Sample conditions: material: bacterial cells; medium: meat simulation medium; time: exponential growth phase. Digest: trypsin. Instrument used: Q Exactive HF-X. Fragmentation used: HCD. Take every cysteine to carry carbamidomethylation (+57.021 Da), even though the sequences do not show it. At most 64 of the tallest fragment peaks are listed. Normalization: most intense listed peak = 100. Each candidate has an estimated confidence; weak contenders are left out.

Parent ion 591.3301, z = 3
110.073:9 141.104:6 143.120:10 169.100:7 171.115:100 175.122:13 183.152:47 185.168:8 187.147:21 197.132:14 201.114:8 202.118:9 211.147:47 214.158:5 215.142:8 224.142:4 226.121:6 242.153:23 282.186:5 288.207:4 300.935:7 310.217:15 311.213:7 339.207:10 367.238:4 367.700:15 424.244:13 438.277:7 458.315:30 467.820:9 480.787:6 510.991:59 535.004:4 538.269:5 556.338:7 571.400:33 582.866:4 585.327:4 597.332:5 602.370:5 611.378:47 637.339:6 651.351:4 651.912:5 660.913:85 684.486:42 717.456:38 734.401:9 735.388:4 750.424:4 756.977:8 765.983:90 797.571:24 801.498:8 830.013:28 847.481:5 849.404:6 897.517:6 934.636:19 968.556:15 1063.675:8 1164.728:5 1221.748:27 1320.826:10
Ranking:
  QLIVENLINHFFER [0.90]
Modified residues: none | Elemental formula: C82H126N22O22 | Calculated mass: 1770.9417 Da | Mass error: +15.1 ppm | Cleavages seen: 4 of 13 | Residues whose order the peaks leave open: Q1-L2, I3-I8, N9-F11, F12-E13
Fragment matches: 242.153 [b2+] | 175.122 [y1+] | 110.073 [Imm-H] | 226.121 [y3++] | 849.404 [y6+] | 214.158 [a2+] | 585.327 [prec-H2O+++] | 224.142 [b2-H2O+]